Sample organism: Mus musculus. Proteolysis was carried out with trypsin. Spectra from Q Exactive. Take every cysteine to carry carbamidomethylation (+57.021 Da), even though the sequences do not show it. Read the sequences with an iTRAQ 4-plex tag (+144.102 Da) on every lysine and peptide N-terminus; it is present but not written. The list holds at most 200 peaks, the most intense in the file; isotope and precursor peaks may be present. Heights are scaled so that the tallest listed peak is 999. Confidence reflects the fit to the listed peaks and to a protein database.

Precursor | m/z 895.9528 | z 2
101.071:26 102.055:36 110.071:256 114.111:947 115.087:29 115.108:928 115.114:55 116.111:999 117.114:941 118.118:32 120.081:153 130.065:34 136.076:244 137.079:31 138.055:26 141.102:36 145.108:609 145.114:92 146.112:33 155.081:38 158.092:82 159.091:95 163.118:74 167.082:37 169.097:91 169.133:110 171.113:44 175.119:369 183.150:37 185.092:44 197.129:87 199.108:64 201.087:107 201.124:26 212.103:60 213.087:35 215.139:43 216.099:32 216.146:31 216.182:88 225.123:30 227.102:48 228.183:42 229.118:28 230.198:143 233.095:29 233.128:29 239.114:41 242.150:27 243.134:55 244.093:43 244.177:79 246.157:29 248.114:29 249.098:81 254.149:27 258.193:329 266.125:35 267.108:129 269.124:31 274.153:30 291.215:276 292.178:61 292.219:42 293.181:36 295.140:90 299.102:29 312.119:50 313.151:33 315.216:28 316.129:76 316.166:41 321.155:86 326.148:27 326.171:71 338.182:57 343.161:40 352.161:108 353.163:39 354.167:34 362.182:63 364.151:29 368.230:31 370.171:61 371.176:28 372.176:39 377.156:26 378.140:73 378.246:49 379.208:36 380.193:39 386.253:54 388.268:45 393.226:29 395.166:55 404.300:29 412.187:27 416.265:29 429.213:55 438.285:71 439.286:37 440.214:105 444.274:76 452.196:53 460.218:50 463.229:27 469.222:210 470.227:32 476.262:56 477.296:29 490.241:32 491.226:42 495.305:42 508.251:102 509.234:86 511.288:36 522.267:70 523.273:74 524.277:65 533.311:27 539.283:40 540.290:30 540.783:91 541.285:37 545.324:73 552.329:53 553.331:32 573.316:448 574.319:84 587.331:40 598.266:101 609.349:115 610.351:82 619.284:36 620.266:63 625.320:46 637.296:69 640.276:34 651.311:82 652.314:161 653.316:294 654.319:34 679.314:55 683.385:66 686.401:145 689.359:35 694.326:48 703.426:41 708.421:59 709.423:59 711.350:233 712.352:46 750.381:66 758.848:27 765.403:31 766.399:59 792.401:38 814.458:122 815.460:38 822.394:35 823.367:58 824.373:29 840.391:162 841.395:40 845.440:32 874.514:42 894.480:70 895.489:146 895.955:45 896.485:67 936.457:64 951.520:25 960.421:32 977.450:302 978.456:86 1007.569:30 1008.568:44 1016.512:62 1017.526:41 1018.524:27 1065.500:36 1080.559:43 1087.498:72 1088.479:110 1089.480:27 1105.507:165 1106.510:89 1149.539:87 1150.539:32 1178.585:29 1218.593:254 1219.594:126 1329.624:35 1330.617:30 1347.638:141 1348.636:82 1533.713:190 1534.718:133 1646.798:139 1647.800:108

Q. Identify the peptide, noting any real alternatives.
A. LWELQHEIEMYR
Certainty: 99%

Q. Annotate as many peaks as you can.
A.
175.119: y(1)+
338.182: y(2)+
469.222: y(3)+
598.266: y(4)+
711.350: y(5)+
840.391: y(6)+
977.450: y(7)+
1105.507: y(8)+
1218.593: y(9)+
1347.638: y(10)+
1533.713: y(11)+
258.193: b(1)+
444.274: b(2)+
573.316: b(3)+
686.401: b(4)+
814.458: b(5)+
951.520: b(6)+
476.262: b(6)++
1080.559: b(7)+
540.783: b(7)++
158.092: y(1)-NH3+
321.155: y(2)-NH3+
452.196: y(3)-NH3+
694.326: y(5)-NH3+
823.367: y(6)-NH3+
412.187: y(6)-NH3++
960.421: y(7)-NH3+
1087.498: y(8)-H2O+
1088.479: y(8)-NH3+
1329.624: y(10)-H2O+
758.848: y(11)-NH3++
230.198: a(1)+
545.324: a(3)+
895.955: precursor++
215.139: int. EL-CO
225.123: int. EL-H2O
239.114: int. HE-CO
242.150: int. LQ
243.134: int. EL
249.098: int. HE-H2O
266.125: int. QH
267.108: int. HE
316.129: int. WE
354.167: int. EIE-H2O
362.182: int. HEI-H2O
372.176: int. EIE
377.156: int. QHE-H2O
379.208: int. LQH
380.193: int. HEI
395.166: int. QHE
429.213: int. WEL
508.251: int. ELQH
509.234: int. HEIE
101.071: Imm-Q
102.055: Imm-E
110.071: Imm-H
136.076: Imm-Y
159.091: Imm-W
145.108: whole tag
114.111: reporter ion
115.108: reporter ion
115.114: reporter ion
116.111: reporter ion
117.114: reporter ion
118.118: reporter ion M+1
137.079: Imm-Y M+1
146.112: whole tag M+1
470.227: y(3)+ M+1
541.285: b(7)++ M+1
574.319: b(3)+ M+1
712.352: y(5)+ M+1
815.460: b(5)+ M+1
824.373: y(6)-NH3+ M+1
841.395: y(6)+ M+1
978.456: y(7)+ M+1
1089.480: y(8)-NH3+ M+1
1106.510: y(8)+ M+1
1219.594: y(9)+ M+1
1330.617: y(10)-H2O+ M+1
1348.636: y(10)+ M+1
1534.718: y(11)+ M+1